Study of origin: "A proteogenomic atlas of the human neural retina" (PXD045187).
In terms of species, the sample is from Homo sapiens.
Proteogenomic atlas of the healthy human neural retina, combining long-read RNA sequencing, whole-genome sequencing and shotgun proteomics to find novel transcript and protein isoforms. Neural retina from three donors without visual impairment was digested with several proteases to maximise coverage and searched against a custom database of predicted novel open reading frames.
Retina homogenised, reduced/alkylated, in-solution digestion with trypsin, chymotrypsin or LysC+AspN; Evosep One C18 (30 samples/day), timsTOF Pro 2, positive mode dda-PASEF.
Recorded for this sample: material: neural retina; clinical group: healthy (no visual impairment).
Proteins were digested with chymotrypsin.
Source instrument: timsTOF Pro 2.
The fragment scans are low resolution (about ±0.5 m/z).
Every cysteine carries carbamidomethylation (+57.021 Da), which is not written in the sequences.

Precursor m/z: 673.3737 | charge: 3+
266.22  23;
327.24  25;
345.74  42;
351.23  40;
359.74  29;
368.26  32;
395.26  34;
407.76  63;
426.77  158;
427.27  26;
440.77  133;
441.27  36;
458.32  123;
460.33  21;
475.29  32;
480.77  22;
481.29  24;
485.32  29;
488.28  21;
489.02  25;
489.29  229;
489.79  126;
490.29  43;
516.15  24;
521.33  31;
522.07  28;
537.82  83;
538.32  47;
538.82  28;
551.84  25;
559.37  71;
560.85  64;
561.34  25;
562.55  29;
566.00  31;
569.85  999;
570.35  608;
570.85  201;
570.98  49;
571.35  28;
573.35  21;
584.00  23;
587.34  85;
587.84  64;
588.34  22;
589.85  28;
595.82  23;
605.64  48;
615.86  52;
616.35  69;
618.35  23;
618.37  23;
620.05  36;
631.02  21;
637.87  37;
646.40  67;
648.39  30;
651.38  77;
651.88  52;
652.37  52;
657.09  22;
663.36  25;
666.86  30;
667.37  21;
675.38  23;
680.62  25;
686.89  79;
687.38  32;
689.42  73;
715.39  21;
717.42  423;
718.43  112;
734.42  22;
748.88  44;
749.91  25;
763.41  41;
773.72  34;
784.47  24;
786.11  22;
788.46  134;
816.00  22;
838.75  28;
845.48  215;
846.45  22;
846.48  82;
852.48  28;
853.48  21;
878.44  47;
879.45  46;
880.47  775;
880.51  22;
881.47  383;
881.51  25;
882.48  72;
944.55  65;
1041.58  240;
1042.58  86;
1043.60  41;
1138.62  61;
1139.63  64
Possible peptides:
  FSRVQVYPPVGAASTPTKL (0.99)
Elemental formula: C93H148N24O26; Mass error: -0.2 ppm; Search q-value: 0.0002; From protein: S-arrestin (SAG, P10523); Organism: Homo sapiens; Neutral mass: 2017.099 Da
Annotation:
ion	m/z
b7++	440.77
y4	458.32
b8++	489.29
y11++	521.33
b9++	537.82
y5	559.37
y12++	569.85
b10++	587.34
b5	618.37
y6	646.40
y7 or b6	717.42
y8	788.46
y9	845.48
y9 M+1	846.45
b7	880.47
y10	944.55
y11	1041.58
y11 M+1	1042.58
y12	1138.62